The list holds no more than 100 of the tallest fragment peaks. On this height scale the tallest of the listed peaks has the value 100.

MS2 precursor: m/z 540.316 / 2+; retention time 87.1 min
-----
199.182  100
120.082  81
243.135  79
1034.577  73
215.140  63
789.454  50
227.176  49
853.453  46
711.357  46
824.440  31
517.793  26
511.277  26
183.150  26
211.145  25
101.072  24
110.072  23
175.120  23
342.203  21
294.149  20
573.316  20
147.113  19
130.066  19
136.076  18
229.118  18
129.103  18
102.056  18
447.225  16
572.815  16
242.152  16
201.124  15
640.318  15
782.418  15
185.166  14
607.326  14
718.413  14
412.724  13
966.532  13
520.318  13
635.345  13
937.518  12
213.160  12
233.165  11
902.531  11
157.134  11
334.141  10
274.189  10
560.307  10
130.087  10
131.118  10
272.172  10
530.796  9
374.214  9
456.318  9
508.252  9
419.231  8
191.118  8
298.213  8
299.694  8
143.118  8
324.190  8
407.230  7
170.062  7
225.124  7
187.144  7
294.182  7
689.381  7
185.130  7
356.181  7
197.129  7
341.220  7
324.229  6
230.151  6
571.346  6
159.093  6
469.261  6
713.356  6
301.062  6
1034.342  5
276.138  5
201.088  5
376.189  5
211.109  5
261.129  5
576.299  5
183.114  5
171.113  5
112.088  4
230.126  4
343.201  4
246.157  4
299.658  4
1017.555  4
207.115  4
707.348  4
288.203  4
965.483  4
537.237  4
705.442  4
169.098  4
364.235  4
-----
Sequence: ILAFDLLM[Oxidation]K
Confidence: 99%
Molecular formula: C51H86N10O13S
Calculated mass: 1078.6097 Da
Share of listed intensity explained: 38%
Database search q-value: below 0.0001
From protein: tRNA (32-2'-O)-methyltransferase regulator THADA (THADA, Q6YHU6)
Location: 804-812
Neutral mass: 1078.617 Da
Fragment matches: 120.082 immonium F; 129.103 y1-H2O; 130.087 y1-NH3; 147.113 y1; 199.182 a2; 227.176 b2; 230.151 y2-CH4SO; 276.138 y2-H2O; 294.149 y2; 298.213 b3; 334.141 internal-AFD; 342.203 internal-DLL; 374.214 internal-LLM[Oxidation]; 376.189 internal-FDL; 407.230 y3; 447.225 internal-LAFD; 456.318 y4-CH4SO; 520.318 y4; 560.307 b5; 571.346 y5-CH4SO; 635.345 y5; 718.413 y6-CH4SO; 782.418 y6; 789.454 y7-CH4SO; 853.453 y7; 902.531 y8-CH4SO; 966.532 y8

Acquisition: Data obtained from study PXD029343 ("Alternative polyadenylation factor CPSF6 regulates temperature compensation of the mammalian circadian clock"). Organism of origin: Homo sapiens. Proteolytic enzyme: trypsin. MS/MS on Q Exactive HF, fragmentation by HCD.